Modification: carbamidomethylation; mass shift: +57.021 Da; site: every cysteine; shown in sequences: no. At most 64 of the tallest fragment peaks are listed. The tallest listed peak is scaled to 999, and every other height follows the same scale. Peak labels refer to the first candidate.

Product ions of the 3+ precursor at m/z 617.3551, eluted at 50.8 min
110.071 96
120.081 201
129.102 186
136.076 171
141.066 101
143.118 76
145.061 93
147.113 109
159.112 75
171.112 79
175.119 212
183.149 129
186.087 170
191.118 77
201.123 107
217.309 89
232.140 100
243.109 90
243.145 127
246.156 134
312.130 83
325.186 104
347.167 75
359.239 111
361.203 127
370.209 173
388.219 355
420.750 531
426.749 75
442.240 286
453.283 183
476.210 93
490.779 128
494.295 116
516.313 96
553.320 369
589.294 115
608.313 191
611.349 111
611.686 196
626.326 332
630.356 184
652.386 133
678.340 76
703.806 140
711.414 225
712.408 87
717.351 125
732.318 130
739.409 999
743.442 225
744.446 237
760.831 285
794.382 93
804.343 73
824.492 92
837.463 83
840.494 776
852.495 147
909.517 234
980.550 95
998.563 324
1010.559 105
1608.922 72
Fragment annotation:
b7	739.409
y8	840.494
y8^2	420.750
y4	388.219
b6	626.326
y10	998.563
b4	442.240
b9	909.517
a7	711.414
y7	743.442
prec-H2O^3 isotope	611.686
b6-H2O	608.313
y1-H2O	129.102
y6	630.356
internal-PLNK	453.283
b7^2	370.209
b8	852.495
y10-H2O^2	490.779
b7-H2O^2	361.203
internal-NK	243.145
prec-H2O^3	611.349
y1	147.113
internal-SL	201.123
b10	1010.559
internal-PLN	325.186
y5	516.313
y10-H2O	980.550
internal-GS	145.061
internal-IG	171.112
internal-IG-CO	143.118
b8^2	426.749
First choice: LRGDPSLIGTPLNKPGSK (almost certain)
PTMs: none; Molecular formula: C81H140N24O25; Error: +0.7 ppm; Cleavages seen: 11 of 17; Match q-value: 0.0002; Protein match: Mbf1-domain-containing protein (A0A0F7SQ58); Organism: Phaffia rhodozyma; Observed mass: 1849.043 Da; Order not fixed by the main ion series: L1-D4, P5-S6, P15-S17

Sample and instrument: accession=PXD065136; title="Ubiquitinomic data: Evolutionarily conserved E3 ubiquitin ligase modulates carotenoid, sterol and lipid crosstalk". Species: Phaffia rhodozyma. Sample conditions: strain: CBS 6938; genotype: wild type; material: cells; time: 12 h culture; extract: K-ε-GG ubiquitin remnant peptide enrichment. Proteins were cut into peptides with trypsin. MS2 spectra: HCD, acquired on Q Exactive HF-X.